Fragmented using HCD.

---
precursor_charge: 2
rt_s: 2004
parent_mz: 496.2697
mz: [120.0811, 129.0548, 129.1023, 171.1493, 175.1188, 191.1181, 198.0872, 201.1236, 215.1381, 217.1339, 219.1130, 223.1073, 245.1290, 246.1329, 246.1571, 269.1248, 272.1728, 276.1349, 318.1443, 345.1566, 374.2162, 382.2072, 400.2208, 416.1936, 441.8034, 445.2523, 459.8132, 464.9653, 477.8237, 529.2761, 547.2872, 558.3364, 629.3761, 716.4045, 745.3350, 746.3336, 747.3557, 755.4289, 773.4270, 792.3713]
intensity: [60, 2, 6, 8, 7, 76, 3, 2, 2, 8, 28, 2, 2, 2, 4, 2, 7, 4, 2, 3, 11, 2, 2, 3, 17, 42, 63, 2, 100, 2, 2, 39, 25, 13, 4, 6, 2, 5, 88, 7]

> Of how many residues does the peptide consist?
It contains 10 residues.

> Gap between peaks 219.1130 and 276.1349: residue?
The spacing of 57.0219 matches glycine (G), whose residue mass is 57.0215.

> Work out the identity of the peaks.
y1+ +R (175.1188); y2+ +A (246.1571); y3+ +Q (374.2162); y4+ +A (445.2523); y5+ +L (558.3364); y6+ +A (629.3761); y7+ +S (716.4045); y8+ +G (773.4270); b2+ +AF (219.1130); b3+ +G (276.1349); b6+ +SAL (547.2872); b4-H2O+ (345.1566); b5-H2O+ (416.1936); b6-H2O+ (529.2761); a2+ (191.1181); imm(F) (120.0811)

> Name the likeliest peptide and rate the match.
AFGSALAQAR
Confidence: 0.99

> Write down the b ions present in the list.
b2, b3 and b6.

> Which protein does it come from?
Large ribosomal subunit protein mL37 (MRPL37, Q9BZE1), residues 317 to 326.